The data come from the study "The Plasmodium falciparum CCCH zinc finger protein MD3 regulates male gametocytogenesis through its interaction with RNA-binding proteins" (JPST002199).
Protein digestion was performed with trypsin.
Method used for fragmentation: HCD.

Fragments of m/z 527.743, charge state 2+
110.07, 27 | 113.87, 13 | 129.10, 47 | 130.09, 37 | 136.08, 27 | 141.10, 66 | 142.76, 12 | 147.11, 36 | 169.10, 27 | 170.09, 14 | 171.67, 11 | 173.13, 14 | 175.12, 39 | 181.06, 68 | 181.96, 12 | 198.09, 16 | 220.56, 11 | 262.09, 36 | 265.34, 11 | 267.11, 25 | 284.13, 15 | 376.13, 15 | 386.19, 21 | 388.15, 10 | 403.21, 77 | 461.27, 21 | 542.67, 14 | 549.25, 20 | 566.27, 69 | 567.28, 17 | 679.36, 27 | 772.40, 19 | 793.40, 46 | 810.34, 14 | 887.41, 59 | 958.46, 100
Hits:
#1 NM(+15.99)NIYPMR, probability 0.99
Modifications: oxidation on M2
Elemental formula: C44H71N13O13S2
Theoretical neutral mass: 1053.4736 Da
Bond coverage: 5 of 7
Observed mass: 1053.471 Da
Order not fixed by the main ion series: N1-M2, P6-M7
Explained peaks: 136.08 immonium Y; 175.12 y1+; 198.09 b2-CH4SO+; 262.09 b2+; 376.13 b3+; 386.19 y3-NH3+; 403.21 y3+; 549.25 y4-NH3+; 566.27 y4+; 679.36 y5+; 793.40 y6+